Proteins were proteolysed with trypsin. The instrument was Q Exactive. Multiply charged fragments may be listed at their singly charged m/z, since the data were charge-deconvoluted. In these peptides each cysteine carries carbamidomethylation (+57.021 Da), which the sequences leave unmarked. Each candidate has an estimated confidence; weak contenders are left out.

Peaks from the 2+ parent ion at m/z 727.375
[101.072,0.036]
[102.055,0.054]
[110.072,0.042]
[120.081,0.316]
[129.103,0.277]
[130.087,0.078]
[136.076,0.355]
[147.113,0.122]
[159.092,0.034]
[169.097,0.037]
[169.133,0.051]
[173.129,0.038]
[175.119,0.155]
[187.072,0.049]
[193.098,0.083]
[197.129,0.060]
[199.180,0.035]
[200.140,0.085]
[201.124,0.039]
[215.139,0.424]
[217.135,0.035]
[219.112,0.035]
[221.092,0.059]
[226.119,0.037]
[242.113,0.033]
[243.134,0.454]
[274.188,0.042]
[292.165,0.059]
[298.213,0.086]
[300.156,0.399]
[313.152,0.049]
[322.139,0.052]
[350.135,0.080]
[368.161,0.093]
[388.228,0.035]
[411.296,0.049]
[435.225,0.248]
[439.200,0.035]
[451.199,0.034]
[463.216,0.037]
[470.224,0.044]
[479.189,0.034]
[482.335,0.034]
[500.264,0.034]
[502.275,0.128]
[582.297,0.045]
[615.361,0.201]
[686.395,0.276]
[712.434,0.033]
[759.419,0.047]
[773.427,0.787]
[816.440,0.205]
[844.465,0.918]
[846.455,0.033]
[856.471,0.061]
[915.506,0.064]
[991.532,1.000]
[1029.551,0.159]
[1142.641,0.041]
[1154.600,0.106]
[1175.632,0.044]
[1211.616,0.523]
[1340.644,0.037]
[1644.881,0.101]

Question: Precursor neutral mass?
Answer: With 1.00728 as the proton mass, (m/z − 1.00728) × 2 = 1452.735 Da.

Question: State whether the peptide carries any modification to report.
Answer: The answer is no.

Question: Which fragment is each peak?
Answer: 175.119 (y1), 274.188 (y2), 388.228 (y3), 502.275 (y4), 615.361 (y5), 686.395 (y6), 773.427 (y7), 844.465 (y8), 991.532 (y9), 1154.600 (y10), 1211.616 (y11), 243.134 (b2), 300.156 (b3), 463.216 (b4), 215.139 (a2), 435.225 (a4), 187.072 (internal EG), 193.098 (internal GY-CO), 219.112 (internal FA), 221.092 (internal GY), 350.135 (internal EGY), 368.161 (internal GYF), 439.200 (internal GYFA), 102.055 (imm(E)), 120.081 (imm(F)), 136.076 (imm(Y))

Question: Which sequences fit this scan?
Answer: LEGYFASALNNVR
Confidence: 99%

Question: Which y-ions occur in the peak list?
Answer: y1, y2, y3, y4, y5, y6, y7, y8, y9, y10 and y11.